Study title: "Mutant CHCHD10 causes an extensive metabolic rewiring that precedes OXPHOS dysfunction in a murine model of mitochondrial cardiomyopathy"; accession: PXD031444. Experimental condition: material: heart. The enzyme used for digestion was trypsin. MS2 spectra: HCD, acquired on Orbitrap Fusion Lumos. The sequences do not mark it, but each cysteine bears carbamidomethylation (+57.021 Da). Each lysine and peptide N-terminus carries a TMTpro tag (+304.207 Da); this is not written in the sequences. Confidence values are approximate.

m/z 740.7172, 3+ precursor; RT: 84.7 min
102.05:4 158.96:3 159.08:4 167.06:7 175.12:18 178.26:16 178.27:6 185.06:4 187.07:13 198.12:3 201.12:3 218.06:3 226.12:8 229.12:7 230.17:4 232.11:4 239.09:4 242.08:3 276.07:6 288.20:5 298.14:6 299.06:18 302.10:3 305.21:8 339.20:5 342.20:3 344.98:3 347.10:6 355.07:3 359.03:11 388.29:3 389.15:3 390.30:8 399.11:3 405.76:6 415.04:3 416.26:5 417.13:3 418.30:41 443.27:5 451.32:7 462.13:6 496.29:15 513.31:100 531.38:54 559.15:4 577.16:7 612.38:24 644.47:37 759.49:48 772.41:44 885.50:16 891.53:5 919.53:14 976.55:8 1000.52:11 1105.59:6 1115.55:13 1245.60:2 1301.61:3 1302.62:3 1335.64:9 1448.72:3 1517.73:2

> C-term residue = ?
R (arginine).

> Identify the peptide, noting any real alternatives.
1. IILDCGEDDLCVPQLR - 0.99

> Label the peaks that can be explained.
Imm-E = 102.05, internal GE-CO = 159.08, y1 = 175.12, internal GE = 187.07, internal PQ-CO = 198.12, internal LD-CO = 201.12, internal CG = 218.06, internal PQ = 226.12, internal LD = 229.12, internal DC = 276.07, y2 = 288.20, internal GED = 302.10, cleaved tag = 305.21, internal PQL = 339.20, internal ILD = 342.20, internal CGE = 347.10, internal LDC = 389.15, a1 = 390.30, y3 = 416.26, internal GEDD = 417.13, b1 = 418.30, internal DCGE = 462.13, y4-NH3 = 496.29, y4 = 513.31, b2 = 531.38, y5 = 612.38, b3 = 644.47, b4 = 759.49, y6 = 772.41, y7 = 885.50, a5 = 891.53, b5 = 919.53, b6 = 976.55, y8 = 1000.52, b7 = 1105.59, y9 = 1115.55, y11 = 1301.61, y11 iso1 = 1302.62, b9 = 1335.64, b10 = 1448.72

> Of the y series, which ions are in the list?
y1, y2, y3, y4, y5, y6, y7, y8, y9 and y11.

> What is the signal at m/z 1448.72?
What appears at m/z 1448.72 is b10, namely the first 10 residues (IILDCGEDDL), charge 1+.